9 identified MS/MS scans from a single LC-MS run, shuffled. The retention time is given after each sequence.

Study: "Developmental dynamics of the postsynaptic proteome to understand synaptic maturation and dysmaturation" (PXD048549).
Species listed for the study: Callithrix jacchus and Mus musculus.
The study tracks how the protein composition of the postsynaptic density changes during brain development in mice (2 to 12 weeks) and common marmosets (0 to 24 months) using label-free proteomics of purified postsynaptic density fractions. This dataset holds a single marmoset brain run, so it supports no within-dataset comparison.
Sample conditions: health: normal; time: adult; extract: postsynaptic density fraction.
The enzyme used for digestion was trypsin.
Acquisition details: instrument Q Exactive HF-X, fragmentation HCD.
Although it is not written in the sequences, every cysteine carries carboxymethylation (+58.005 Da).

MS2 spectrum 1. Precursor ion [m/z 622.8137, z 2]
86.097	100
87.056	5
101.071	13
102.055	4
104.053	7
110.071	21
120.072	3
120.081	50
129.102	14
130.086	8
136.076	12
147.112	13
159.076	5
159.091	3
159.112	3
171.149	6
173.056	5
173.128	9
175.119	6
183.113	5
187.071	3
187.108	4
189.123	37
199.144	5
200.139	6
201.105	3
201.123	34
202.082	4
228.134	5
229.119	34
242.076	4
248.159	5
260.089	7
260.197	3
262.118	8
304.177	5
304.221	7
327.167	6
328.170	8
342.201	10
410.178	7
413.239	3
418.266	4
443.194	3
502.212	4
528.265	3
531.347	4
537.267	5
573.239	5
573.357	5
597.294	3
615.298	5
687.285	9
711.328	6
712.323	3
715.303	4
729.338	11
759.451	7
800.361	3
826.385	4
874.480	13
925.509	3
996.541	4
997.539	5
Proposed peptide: DLIADSNPMVVA
Confidence: 0.99
Marked peaks:
86.097	100	Imm-L/I
87.056	5	Imm-N
101.071	13	?
102.055	4	?
104.053	7	Imm-M
110.071	21	?
120.072	3	?
120.081	50	?
129.102	14	?
130.086	8	?
136.076	12	?
147.112	13	?
159.076	5	AD-CO internal
159.091	3	?
159.112	3	?
171.149	6	VV-CO internal
173.056	5	?
173.128	9	?
175.119	6	?
183.113	5	?
187.071	3	AD internal
187.108	4	?
189.123	37	y2
199.144	5	VV internal
200.139	6	?
201.105	3	?
201.123	34	a2
202.082	4	SN internal
228.134	5	?
229.119	34	b2
242.076	4	?
248.159	5	?
260.089	7	?
260.197	3	?
262.118	8	?
304.177	5	?
304.221	7	?
327.167	6	?
328.170	8	PMV internal
342.201	10	b3
410.178	7	?
413.239	3	b4
418.266	4	?
443.194	3	?
502.212	4	?
528.265	3	b5
531.347	4	?
537.267	5	?
573.239	5	?
573.357	5	?
597.294	3	b6-H2O
615.298	5	b6
687.285	9	?
711.328	6	b7-H2O
712.323	3	b7-NH3
715.303	4	?
729.338	11	b7
759.451	7	?
800.361	3	?
826.385	4	b8
874.480	13	?
925.509	3	?
996.541	4	?
997.539	5	?
Eluted at 208.8 min

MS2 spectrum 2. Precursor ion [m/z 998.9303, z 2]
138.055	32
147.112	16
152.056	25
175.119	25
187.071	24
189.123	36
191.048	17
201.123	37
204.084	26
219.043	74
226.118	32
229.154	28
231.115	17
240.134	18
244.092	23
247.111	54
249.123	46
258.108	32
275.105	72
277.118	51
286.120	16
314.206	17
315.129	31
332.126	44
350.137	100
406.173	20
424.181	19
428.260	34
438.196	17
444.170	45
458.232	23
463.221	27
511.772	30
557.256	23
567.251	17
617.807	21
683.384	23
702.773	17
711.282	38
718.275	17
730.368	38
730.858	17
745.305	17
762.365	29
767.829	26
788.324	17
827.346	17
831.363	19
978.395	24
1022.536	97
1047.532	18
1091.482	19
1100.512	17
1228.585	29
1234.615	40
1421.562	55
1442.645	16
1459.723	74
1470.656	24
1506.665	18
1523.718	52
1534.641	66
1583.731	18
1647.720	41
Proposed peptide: ADQELM[Oxidation]TYSHDNIICGI
Confidence: 0.99
Marked peaks:
138.055	32	?
147.112	16	?
152.056	25	?
175.119	25	?
187.071	24	b2
189.123	36	y2
191.048	17	?
201.123	37	?
204.084	26	?
219.043	74	?
226.118	32	?
229.154	28	?
231.115	17	?
240.134	18	?
244.092	23	?
247.111	54	?
249.123	46	?
258.108	32	?
275.105	72	?
277.118	51	?
286.120	16	?
314.206	17	?
315.129	31	b3
332.126	44	y3-H2O
350.137	100	y3
406.173	20	?
424.181	19	?
428.260	34	?
438.196	17	?
444.170	45	b4
458.232	23	?
463.221	27	y4
511.772	30	?
557.256	23	b5
567.251	17	?
617.807	21	?
683.384	23	?
702.773	17	b12-NH3^2+
711.282	38	b12^2+
718.275	17	?
730.368	38	?
730.858	17	?
745.305	17	?
762.365	29	?
767.829	26	b13^2+
788.324	17	?
827.346	17	?
831.363	19	?
978.395	24	?
1022.536	97	?
1047.532	18	?
1091.482	19	?
1100.512	17	?
1228.585	29	?
1234.615	40	?
1421.562	55	b12
1442.645	16	?
1459.723	74	?
1470.656	24	?
1506.665	18	?
1523.718	52	?
1534.641	66	b13
1583.731	18	b14-CH4SO
1647.720	41	b14
Eluted at 207.3 min

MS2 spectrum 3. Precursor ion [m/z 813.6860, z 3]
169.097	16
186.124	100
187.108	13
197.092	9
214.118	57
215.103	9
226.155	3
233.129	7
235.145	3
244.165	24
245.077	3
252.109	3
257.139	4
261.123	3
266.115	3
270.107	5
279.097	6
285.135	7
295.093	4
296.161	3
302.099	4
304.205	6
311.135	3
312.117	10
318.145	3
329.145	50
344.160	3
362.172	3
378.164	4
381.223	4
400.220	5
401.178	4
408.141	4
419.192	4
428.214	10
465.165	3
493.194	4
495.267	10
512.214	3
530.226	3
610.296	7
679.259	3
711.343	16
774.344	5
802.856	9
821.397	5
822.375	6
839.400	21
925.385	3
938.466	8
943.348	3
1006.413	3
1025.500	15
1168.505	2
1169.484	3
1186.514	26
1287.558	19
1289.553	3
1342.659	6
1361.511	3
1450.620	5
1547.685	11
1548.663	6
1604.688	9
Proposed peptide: NVDVYDEGPYTCSVQTDNHPK
Confidence: 0.99
Marked peaks:
169.097	16	SV-H2O internal
186.124	100	a2
187.108	13	SV internal
197.092	9	b2-NH3
214.118	57	b2
215.103	9	VD internal
226.155	3	y2-H2O
233.129	7	PY-CO internal
235.145	3	?
244.165	24	y2
245.077	3	DE internal
252.109	3	NH internal
257.139	4	?
261.123	3	PY internal
266.115	3	?
270.107	5	?
279.097	6	YD internal
285.135	7	?
295.093	4	?
296.161	3	?
302.099	4	DEG internal
304.205	6	?
311.135	3	b3-H2O
312.117	10	b3-NH3
318.145	3	GPY internal
329.145	50	b3
344.160	3	PYT-H2O internal
362.172	3	PYT internal
378.164	4	DVY internal
381.223	4	y3
400.220	5	a4
401.178	4	?
408.141	4	YDE internal
419.192	4	GPYT internal
428.214	10	b4
465.165	3	YDEG internal
493.194	4	DVYD internal
495.267	10	y4
512.214	3	?
530.226	3	?
610.296	7	y5
679.259	3	?
711.343	16	y6
774.344	5	y13^2+
802.856	9	y14^2+
821.397	5	y7-H2O
822.375	6	y7-NH3
839.400	21	y7
925.385	3	?
938.466	8	y8
943.348	3	?
1006.413	3	y17^2+
1025.500	15	y9
1168.505	2	y10-H2O
1169.484	3	y10-NH3
1186.514	26	y10
1287.558	19	y11
1289.553	3	?
1342.659	6	?
1361.511	3	?
1450.620	5	y12
1547.685	11	y13
1548.663	6	?
1604.688	9	y14
Eluted at 181.7 min

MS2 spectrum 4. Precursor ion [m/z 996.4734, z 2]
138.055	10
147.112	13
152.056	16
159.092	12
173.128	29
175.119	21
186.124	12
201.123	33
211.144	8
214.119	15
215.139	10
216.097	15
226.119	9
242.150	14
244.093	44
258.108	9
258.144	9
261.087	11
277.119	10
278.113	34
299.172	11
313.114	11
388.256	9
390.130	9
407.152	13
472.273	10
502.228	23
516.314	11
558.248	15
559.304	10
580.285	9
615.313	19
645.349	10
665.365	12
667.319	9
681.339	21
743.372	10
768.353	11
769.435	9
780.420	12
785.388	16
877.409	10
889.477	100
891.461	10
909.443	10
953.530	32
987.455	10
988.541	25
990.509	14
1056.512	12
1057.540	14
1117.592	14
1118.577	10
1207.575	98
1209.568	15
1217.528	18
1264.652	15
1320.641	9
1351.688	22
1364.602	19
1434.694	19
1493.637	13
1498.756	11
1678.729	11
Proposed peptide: YNESFSFEVPFEQIQK
Confidence: 0.99
Marked peaks:
138.055	10	?
147.112	13	y1
152.056	16	?
159.092	12	?
173.128	29	?
175.119	21	?
186.124	12	?
201.123	33	?
211.144	8	?
214.119	15	?
215.139	10	?
216.097	15	?
226.119	9	?
242.150	14	?
244.093	44	?
258.108	9	?
258.144	9	y2-NH3
261.087	11	b2-NH3
277.119	10	?
278.113	34	b2
299.172	11	?
313.114	11	?
388.256	9	y3
390.130	9	b3-NH3
407.152	13	b3
472.273	10	?
502.228	23	PFEQ internal
516.314	11	y4
558.248	15	?
559.304	10	y9^2+
580.285	9	?
615.313	19	PFEQI internal
645.349	10	y5
665.365	12	?
667.319	9	?
681.339	21	?
743.372	10	PFEQIQ internal
768.353	11	?
769.435	9	?
780.420	12	?
785.388	16	?
877.409	10	?
889.477	100	y7
891.461	10	?
909.443	10	?
953.530	32	?
987.455	10	parent-H2O^2+
988.541	25	y8
990.509	14	?
1056.512	12	?
1057.540	14	?
1117.592	14	y9
1118.577	10	?
1207.575	98	?
1209.568	15	?
1217.528	18	?
1264.652	15	y10
1320.641	9	?
1351.688	22	y11
1364.602	19	?
1434.694	19	?
1493.637	13	?
1498.756	11	y12
1678.729	11	?
Eluted at 218.9 min

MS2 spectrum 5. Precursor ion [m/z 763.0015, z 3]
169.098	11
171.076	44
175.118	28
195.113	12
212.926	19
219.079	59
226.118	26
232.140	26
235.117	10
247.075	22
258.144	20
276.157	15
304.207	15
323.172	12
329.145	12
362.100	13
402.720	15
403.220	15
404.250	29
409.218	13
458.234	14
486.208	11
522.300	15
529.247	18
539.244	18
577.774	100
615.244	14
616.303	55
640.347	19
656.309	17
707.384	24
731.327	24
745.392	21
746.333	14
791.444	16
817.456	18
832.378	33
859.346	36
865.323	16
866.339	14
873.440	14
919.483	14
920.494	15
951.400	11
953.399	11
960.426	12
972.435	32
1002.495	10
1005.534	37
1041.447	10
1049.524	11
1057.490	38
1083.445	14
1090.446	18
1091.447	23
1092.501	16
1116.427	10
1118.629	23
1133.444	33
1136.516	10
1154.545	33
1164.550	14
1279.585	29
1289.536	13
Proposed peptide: NFHSMQNLCPPQTN[Deamidated]GTPEGR
Confidence: 0.99
Marked peaks:
169.098	11	?
171.076	44	?
175.118	28	y1
195.113	12	?
212.926	19	?
219.079	59	?
226.118	26	?
232.140	26	y2
235.117	10	?
247.075	22	?
258.144	20	?
276.157	15	?
304.207	15	?
323.172	12	PPQ internal
329.145	12	?
362.100	13	?
402.720	15	?
403.220	15	?
404.250	29	?
409.218	13	?
458.234	14	y4
486.208	11	b4
522.300	15	?
529.247	18	y10^2+
539.244	18	PPQTN[Deamidated] internal
577.774	100	y11^2+
615.244	14	?
616.303	55	y6
640.347	19	?
656.309	17	?
707.384	24	?
731.327	24	y7
745.392	21	?
746.333	14	?
791.444	16	?
817.456	18	?
832.378	33	y8
859.346	36	b7
865.323	16	?
866.339	14	?
873.440	14	?
919.483	14	?
920.494	15	?
951.400	11	?
953.399	11	?
960.426	12	y9
972.435	32	b8
1002.495	10	?
1005.534	37	?
1041.447	10	?
1049.524	11	?
1057.490	38	y10
1083.445	14	?
1090.446	18	?
1091.447	23	?
1092.501	16	?
1116.427	10	b9-NH3
1118.629	23	?
1133.444	33	b9
1136.516	10	y11-H2O
1154.545	33	y11
1164.550	14	?
1279.585	29	?
1289.536	13	?
Eluted at 178.4 min

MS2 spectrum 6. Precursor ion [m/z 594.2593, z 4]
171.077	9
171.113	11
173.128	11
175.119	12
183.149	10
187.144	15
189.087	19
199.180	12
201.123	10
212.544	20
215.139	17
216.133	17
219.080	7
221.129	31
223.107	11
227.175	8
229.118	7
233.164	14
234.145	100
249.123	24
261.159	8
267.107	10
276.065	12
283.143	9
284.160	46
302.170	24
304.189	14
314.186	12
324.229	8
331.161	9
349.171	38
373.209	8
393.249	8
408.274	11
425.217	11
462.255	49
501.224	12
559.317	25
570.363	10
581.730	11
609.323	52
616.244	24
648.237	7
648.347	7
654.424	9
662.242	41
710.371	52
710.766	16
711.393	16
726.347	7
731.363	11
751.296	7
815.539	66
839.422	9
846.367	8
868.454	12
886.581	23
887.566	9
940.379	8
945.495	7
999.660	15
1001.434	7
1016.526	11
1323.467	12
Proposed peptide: YSEHFSIHCCPPFTFLN[Deamidated]SK
Confidence: 0.99
Marked peaks:
171.077	9	?
171.113	11	?
173.128	11	?
175.119	12	?
183.149	10	?
187.144	15	?
189.087	19	?
199.180	12	?
201.123	10	?
212.544	20	?
215.139	17	?
216.133	17	y2-H2O
219.080	7	?
221.129	31	?
223.107	11	a2
227.175	8	?
229.118	7	?
233.164	14	?
234.145	100	y2
249.123	24	?
261.159	8	?
267.107	10	?
276.065	12	?
283.143	9	?
284.160	46	?
302.170	24	?
304.189	14	?
314.186	12	?
324.229	8	?
331.161	9	y3-H2O
349.171	38	y3
373.209	8	?
393.249	8	?
408.274	11	?
425.217	11	?
462.255	49	y4
501.224	12	b8^2+
559.317	25	?
570.363	10	?
581.730	11	b9^2+
609.323	52	y5
616.244	24	?
648.237	7	?
648.347	7	?
654.424	9	?
662.242	41	b10^2+
710.371	52	y6
710.766	16	b11^2+
711.393	16	?
726.347	7	?
731.363	11	?
751.296	7	b6
815.539	66	?
839.422	9	y7-H2O
846.367	8	b7-H2O
868.454	12	?
886.581	23	?
887.566	9	?
940.379	8	?
945.495	7	?
999.660	15	?
1001.434	7	b8
1016.526	11	?
1323.467	12	b10
Eluted at 214.0 min

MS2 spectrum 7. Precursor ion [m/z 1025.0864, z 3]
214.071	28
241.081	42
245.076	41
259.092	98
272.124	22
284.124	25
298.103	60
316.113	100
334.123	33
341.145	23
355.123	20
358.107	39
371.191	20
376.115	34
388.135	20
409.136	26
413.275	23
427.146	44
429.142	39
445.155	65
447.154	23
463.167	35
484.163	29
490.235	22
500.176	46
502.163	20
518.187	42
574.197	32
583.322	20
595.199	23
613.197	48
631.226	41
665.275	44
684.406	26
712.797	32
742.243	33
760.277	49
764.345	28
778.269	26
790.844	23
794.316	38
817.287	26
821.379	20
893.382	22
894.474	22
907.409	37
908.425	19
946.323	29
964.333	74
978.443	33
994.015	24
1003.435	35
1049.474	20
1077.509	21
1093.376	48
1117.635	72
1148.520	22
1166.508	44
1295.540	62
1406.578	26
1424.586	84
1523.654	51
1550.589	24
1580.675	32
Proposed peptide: EDMAALEKDYEEVGVDSVEGEGEEEGEE
Confidence: 0.99
Marked peaks:
214.071	28	?
241.081	42	?
245.076	41	b2
259.092	98	y2-H2O
272.124	22	GVD internal
284.124	25	?
298.103	60	?
316.113	100	y3-H2O
334.123	33	y3
341.145	23	?
355.123	20	?
358.107	39	b3-H2O
371.191	20	VGVD internal
376.115	34	b3
388.135	20	EEE internal
409.136	26	?
413.275	23	?
427.146	44	?
429.142	39	b4-H2O
445.155	65	y4-H2O
447.154	23	b4
463.167	35	y4
484.163	29	?
490.235	22	?
500.176	46	b5-H2O
502.163	20	?
518.187	42	b5
574.197	32	y5-H2O
583.322	20	?
595.199	23	?
613.197	48	?
631.226	41	?
665.275	44	?
684.406	26	?
712.797	32	b12^2+
742.243	33	?
760.277	49	?
764.345	28	?
778.269	26	y7
790.844	23	b14^2+
794.316	38	?
817.287	26	?
821.379	20	?
893.382	22	?
894.474	22	?
907.409	37	?
908.425	19	?
946.323	29	y9-H2O
964.333	74	y9
978.443	33	?
994.015	24	?
1003.435	35	b9
1049.474	20	?
1077.509	21	?
1093.376	48	y10
1117.635	72	?
1148.520	22	?
1166.508	44	b10
1295.540	62	b11
1406.578	26	b12-H2O
1424.586	84	b12
1523.654	51	b13
1550.589	24	y15
1580.675	32	b14
Eluted at 213.9 min

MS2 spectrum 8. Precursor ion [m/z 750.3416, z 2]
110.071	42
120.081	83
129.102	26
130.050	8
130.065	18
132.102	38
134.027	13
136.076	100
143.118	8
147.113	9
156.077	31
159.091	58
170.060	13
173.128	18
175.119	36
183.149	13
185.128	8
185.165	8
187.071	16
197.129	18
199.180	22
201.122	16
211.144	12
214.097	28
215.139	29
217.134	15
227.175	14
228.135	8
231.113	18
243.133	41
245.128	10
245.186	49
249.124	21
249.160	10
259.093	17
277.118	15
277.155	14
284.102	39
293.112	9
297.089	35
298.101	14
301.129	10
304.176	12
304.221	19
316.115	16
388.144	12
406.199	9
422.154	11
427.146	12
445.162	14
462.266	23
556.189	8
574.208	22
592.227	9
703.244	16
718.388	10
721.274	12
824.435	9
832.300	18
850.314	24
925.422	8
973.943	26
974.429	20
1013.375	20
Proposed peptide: EFEGEEEYLEIL
Confidence: 0.99
Marked peaks:
110.071	42	?
120.081	83	Imm-F
129.102	26	?
130.050	8	?
130.065	18	?
132.102	38	y1
134.027	13	?
136.076	100	Imm-Y
143.118	8	?
147.113	9	?
156.077	31	?
159.091	58	?
170.060	13	?
173.128	18	?
175.119	36	?
183.149	13	?
185.128	8	?
185.165	8	?
187.071	16	?
197.129	18	?
199.180	22	?
201.122	16	?
211.144	12	?
214.097	28	?
215.139	29	?
217.134	15	?
227.175	14	y2-H2O
228.135	8	?
231.113	18	?
243.133	41	?
245.128	10	?
245.186	49	y2
249.124	21	a2
249.160	10	?
259.093	17	?
277.118	15	b2
277.155	14	?
284.102	39	?
293.112	9	?
297.089	35	?
298.101	14	EGE-H2O internal
301.129	10	?
304.176	12	?
304.221	19	?
316.115	16	EGE internal
388.144	12	b3-H2O
406.199	9	EYL internal
422.154	11	EEY internal
427.146	12	?
445.162	14	?
462.266	23	?
556.189	8	?
574.208	22	b5-H2O
592.227	9	b5
703.244	16	?
718.388	10	?
721.274	12	b6
824.435	9	?
832.300	18	b7-H2O
850.314	24	b7
925.422	8	?
973.943	26	?
974.429	20	?
1013.375	20	b8
Eluted at 225.6 min

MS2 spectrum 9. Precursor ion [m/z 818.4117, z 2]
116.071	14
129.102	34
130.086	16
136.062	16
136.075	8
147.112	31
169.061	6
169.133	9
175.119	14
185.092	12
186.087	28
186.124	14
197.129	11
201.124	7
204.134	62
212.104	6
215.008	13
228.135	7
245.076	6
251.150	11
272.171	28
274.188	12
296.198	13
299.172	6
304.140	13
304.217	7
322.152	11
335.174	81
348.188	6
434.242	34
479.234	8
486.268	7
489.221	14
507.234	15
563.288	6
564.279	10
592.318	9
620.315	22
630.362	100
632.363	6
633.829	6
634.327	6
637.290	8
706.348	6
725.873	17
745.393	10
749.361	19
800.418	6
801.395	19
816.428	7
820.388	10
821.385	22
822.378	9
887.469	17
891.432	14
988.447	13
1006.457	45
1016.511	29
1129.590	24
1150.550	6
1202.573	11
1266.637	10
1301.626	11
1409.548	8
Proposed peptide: ANPSHLEAADPVVMGK
Confidence: 0.99
Marked peaks:
116.071	14	?
129.102	34	y1-H2O
130.086	16	y1-NH3
136.062	16	?
136.075	8	?
147.112	31	y1
169.061	6	b2-NH3
169.133	9	PV-CO internal
175.119	14	?
185.092	12	PS internal
186.087	28	b2
186.124	14	y2-H2O
197.129	11	PV internal
201.124	7	?
204.134	62	y2
212.104	6	NP internal
215.008	13	?
228.135	7	?
245.076	6	?
251.150	11	HL internal
272.171	28	?
274.188	12	?
296.198	13	PVV internal
299.172	6	?
304.140	13	PSH-H2O internal
304.217	7	?
322.152	11	PSH internal
335.174	81	y3
348.188	6	?
434.242	34	y4
479.234	8	a5
486.268	7	?
489.221	14	b5-H2O
507.234	15	b5
563.288	6	?
564.279	10	PSHLE internal
592.318	9	a6
620.315	22	b6
630.362	100	y6
632.363	6	?
633.829	6	y12^2+
634.327	6	y12^2+ isotope
637.290	8	?
706.348	6	?
725.873	17	y14^2+
745.393	10	y7
749.361	19	b7
800.418	6	?
801.395	19	?
816.428	7	y8
820.388	10	b8
821.385	22	?
822.378	9	?
887.469	17	y9
891.432	14	b9
988.447	13	b10-H2O
1006.457	45	b10
1016.511	29	y10
1129.590	24	y11
1150.550	6	?
1202.573	11	b12
1266.637	10	y12
1301.626	11	?
1409.548	8	?
Eluted at 159.6 min